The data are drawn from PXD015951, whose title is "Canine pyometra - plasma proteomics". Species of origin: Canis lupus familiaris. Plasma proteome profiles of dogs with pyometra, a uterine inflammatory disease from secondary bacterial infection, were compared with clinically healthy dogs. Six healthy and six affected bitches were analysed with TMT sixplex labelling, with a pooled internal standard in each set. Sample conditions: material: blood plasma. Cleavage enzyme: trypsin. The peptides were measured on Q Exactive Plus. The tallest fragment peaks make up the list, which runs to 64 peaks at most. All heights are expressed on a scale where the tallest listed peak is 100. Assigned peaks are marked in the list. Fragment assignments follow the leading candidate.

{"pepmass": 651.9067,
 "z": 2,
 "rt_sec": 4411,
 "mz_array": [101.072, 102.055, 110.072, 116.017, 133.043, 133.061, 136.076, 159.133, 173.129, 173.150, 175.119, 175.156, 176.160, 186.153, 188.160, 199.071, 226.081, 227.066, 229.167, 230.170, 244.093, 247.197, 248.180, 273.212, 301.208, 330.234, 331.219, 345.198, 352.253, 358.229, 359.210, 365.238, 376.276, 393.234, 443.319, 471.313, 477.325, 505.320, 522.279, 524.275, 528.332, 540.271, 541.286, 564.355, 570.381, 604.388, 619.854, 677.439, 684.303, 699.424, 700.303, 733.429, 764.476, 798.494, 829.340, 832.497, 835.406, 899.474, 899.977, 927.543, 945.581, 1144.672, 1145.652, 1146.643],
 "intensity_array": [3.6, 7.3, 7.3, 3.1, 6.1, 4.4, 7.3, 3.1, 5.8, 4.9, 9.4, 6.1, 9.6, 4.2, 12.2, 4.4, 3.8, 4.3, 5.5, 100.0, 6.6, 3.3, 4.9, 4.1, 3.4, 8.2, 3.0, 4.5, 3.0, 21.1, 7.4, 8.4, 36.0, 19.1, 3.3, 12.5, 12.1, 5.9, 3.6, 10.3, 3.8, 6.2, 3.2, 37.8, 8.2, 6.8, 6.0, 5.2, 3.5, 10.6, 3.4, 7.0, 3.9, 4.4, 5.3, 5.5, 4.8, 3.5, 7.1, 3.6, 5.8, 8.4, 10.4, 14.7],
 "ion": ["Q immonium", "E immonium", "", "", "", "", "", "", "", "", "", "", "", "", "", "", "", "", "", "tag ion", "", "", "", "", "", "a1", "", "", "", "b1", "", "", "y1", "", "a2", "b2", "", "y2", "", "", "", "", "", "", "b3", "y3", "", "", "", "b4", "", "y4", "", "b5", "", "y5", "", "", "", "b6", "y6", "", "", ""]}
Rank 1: (tmt)-QLVEVEK(tmt), probability 99%
Molecular formula: C53[13C]8H105N11[15N]2O17; Calculated monoisotopic mass: 1301.7960 Da; Error: +2.1 ppm; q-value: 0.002; Peptide ends: one end was not made by the enzyme; Order not fixed by the main ion series: none